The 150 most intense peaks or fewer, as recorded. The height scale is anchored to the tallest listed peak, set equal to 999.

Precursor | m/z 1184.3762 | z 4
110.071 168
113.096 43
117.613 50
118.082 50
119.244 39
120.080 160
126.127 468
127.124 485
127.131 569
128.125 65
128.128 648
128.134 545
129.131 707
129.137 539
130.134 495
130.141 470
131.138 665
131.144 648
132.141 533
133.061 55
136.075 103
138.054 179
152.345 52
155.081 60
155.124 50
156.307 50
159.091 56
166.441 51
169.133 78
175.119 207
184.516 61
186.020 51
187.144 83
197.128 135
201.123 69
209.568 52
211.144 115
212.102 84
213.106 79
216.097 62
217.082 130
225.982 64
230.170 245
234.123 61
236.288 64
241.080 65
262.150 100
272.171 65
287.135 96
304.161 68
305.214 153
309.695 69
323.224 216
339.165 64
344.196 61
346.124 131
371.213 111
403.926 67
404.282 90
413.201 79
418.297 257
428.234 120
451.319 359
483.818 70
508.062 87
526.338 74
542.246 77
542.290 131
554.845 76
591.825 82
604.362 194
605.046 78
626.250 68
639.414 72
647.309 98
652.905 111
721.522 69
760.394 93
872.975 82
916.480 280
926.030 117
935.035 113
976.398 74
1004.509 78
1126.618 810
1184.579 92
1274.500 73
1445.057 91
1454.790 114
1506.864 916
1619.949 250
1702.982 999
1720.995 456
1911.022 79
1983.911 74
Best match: [TMTpro]-IK[TMTpro]EEPVSDITFPVSEELEADLASGDQSLPIGVLGAQSER
Assignment confidence: strong
Monoisotopic mass: 4733.4784 Da
Cleavages seen: 13 of 38
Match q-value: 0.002
Stretches of unproven order: K2-E4, P5-V6, S7-D8, F11-D25, Q26-L28, P29-I30, G31-V32, G34-S37
Ion assignments: 120.080 [immonium F], 126.127 [tag reporter], 127.124 [tag reporter], 127.131 [tag reporter], 128.125 [tag reporter], 128.128 [tag reporter], 128.134 [tag reporter], 129.131 [tag reporter], 129.137 [tag reporter], 130.134 [tag reporter], 130.141 [tag reporter], 131.138 [tag reporter], 131.144 [tag reporter], 132.141 [tag reporter], 169.133 [int PV-CO], 175.119 [y1], 197.128 [int PV], 201.123 [int SL], 211.144 [int LP], 216.097 [int QS], 217.082 [int SE], 287.135 [y2-NH3], 304.161 [y2], 305.214 [cleaved tag], 344.196 [int FPV], 346.124 [int SEE], 413.201 [int EPVS], 418.297 [b1], 542.246 [int PVSEE], 554.845 [b4++], 647.309 [y6], 652.905 [b6++], 760.394 [y7], 916.480 [y9], 1126.618 [y11], 1454.790 [y14], 1506.864 [b8], 1619.949 [b9], 1702.982 [b10-H2O], 1720.995 [b10]

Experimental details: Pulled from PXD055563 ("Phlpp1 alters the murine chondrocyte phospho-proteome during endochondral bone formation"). This sample is of Mus musculus origin. Conditions of this sample: material: chondrocytes; extract: total protein (unenriched); fraction: 09. Proteins were cut into peptides with trypsin. Instrument | Orbitrap Fusion Lumos.